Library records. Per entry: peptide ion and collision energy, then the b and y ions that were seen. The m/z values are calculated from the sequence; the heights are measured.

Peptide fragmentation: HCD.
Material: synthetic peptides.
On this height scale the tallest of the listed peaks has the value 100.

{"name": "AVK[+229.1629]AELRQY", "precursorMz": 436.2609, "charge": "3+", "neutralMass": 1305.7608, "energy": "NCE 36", "mzs": [171.113, 182.081, 264.689, 310.140, 466.241, 499.321, 528.371, 568.835, 579.325, 618.369, 708.367, 728.450, 779.405], "intensities": [27.0, 15.0, 7.0, 7.0, 13.0, 4.0, 38.0, 100.0, 95.0, 7.0, 37.0, 6.0, 56.0], "annotation": ["b2", "y1", "b3²⁺", "y2", "y3", "b7²⁺", "b3", "y7²⁺", "y4", "y8²⁺", "y5", "b5", "y6"]}

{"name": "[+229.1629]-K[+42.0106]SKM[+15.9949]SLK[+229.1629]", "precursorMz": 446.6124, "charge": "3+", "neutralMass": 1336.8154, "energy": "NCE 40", "mzs": [308.205, 376.276, 400.276, 489.360, 576.392, 615.403, 723.427], "intensities": [34.0, 100.0, 2.0, 44.0, 47.0, 6.0, 3.0], "annotation": ["b3²⁺", "y1", "b1", "y2", "y3", "b3", "y4"]}

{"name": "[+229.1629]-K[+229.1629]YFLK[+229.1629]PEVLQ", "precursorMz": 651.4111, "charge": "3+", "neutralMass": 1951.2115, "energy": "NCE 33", "mzs": [147.076, 260.160, 294.218, 375.749, 449.284, 505.826, 585.324, 587.428, 684.455, 797.502, 847.036, 897.560, 903.578, 942.582, 1010.644, 1055.666, 1202.735, 1365.798], "intensities": [34.0, 15.1, 11.3, 18.9, 32.1, 20.8, 22.6, 3.8, 100.0, 34.0, 37.7, 24.5, 28.3, 13.2, 5.7, 5.7, 3.8, 3.8], "annotation": ["y1", "y2", "b1²⁺", "b2²⁺", "b3²⁺", "b4²⁺", "y5", "b1", "b5²⁺", "b7²⁺", "b8²⁺", "b3", "b9²⁺", "y6", "b4", "y7", "y8", "y9"]}

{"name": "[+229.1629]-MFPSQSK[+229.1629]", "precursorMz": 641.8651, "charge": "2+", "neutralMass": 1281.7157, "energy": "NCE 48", "mzs": [361.211, 376.276, 463.308, 508.279, 591.366, 678.398, 692.364, 775.451, 922.520], "intensities": [100.0, 22.0, 24.0, 33.0, 10.0, 14.0, 6.0, 25.0, 5.0], "annotation": ["b1", "y1", "y2", "b2", "y3", "y4", "b4", "y5", "y6"]}

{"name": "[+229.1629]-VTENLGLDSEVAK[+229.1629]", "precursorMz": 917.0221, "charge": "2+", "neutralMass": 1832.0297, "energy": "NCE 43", "mzs": [329.239, 376.276, 430.286, 447.313, 546.381, 559.329, 673.372, 675.424, 762.456, 786.456, 843.477, 877.483, 956.561, 990.567, 1047.588, 1071.588, 1158.620, 1160.672, 1274.715, 1287.663, 1386.731, 1504.806], "intensities": [100.0, 77.0, 43.0, 60.0, 27.0, 56.0, 72.0, 8.0, 29.0, 19.0, 27.0, 9.0, 7.0, 3.0, 9.0, 18.0, 5.0, 3.0, 2.0, 7.0, 2.0, 2.0], "annotation": ["b1", "y1", "b2", "y2", "y3", "b3", "b4", "y4", "y5", "b5", "b6", "y6", "b7", "y7", "y8", "b8", "b9", "y9", "y10", "b10", "b11", "y12"]}